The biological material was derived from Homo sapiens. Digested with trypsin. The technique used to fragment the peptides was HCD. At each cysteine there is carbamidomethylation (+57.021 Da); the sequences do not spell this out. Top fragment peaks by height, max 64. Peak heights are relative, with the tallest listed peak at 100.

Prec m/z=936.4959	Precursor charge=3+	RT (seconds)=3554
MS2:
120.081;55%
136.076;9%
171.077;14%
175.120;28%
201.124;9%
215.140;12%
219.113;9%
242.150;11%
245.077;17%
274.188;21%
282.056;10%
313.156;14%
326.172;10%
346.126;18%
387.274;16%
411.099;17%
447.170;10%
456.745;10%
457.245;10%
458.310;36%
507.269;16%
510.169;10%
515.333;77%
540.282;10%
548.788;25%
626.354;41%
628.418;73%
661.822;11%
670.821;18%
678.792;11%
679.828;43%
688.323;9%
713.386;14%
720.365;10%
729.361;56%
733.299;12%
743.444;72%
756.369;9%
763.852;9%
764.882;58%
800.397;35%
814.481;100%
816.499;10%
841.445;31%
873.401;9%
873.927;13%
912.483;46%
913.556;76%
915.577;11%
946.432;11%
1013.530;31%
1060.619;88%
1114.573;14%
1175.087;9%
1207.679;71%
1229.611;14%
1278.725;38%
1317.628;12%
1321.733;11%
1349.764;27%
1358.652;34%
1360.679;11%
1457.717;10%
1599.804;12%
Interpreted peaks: immonium F = 120.081, y1 = 175.120, int LT = 215.140, int AF = 219.113, int LGA = 242.150, int DE = 245.077, y2 = 274.188, int TDE = 346.126, y3 = 387.274, y4 = 458.310, y5 = 515.333, y6 = 628.418, y7 = 743.444, y8 = 814.481, y9 = 913.556, y10 = 1060.619, y11 = 1207.679, y12 = 1278.725, y13 = 1349.764
Peptide matches:
#1 (+42.01)-ELTLGASQATTDEVAAFFVADLGAIVR, fairly confident, 90%
Molecular formula: C125H199N31O42
Theoretical neutral mass: 2806.4389 Da
Error: +9.6 ppm
Matched intensity: 51%
Cleavages seen: 13 of 26
Organism: Homo sapiens
Observed mass: 2806.466 Da
Residues the ladder does not order: E1-V14